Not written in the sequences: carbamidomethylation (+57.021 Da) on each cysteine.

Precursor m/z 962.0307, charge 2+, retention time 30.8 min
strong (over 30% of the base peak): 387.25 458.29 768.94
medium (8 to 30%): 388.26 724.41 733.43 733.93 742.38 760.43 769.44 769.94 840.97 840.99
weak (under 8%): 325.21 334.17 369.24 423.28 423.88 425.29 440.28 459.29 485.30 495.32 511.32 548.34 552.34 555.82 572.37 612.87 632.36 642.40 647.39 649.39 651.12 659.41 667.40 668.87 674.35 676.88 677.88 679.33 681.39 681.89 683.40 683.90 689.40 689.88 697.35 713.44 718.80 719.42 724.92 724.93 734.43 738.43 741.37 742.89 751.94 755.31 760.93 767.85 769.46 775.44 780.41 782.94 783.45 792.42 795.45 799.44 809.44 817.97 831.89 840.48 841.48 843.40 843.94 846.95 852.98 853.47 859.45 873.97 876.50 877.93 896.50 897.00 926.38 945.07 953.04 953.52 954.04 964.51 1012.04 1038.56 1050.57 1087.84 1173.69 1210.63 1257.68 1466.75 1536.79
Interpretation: ATAPVNIAGSRTAAALAPASL
Certainty: high
Modifications: none
Formula: C83H143N25O27
Monoisotopic mass: 1922.0585 Da
Explained intensity: 47%
Cleavages seen: 10 of 20
From protein: Serine/arginine repetitive matrix protein 2 (SRRM2, Q9UQ35)
Protein positions: 2346-2366
Observed mass: 1922.047 Da
Cleavage: one end was not made by the enzyme
Fragment annotation:
mz,ion
387.25,y4
458.29,y5
768.94,b17(2+)
388.26,y4+i
733.43,b16(2+) or y16-H2O(2+)
724.41,b16-H2O(2+)
840.97,y18(2+)
742.38,y16(2+)
713.44,y8
459.29,y5+i
1210.63,b13
795.45,b9
1038.56,b11
667.40,b7
649.39,b7-H2O
369.24,y4-H2O
738.43,b8
1536.79,b17
642.40,y7

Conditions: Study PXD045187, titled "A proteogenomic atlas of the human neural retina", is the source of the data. The sample was sourced from Homo sapiens. Sample details: material: neural retina; clinical group: healthy (no visual impairment). Digestion: chymotrypsin. The mass spectrometer used for acquisition was timsTOF Pro 2. Fragments were measured at unit resolution, so match them within 0.5 m/z.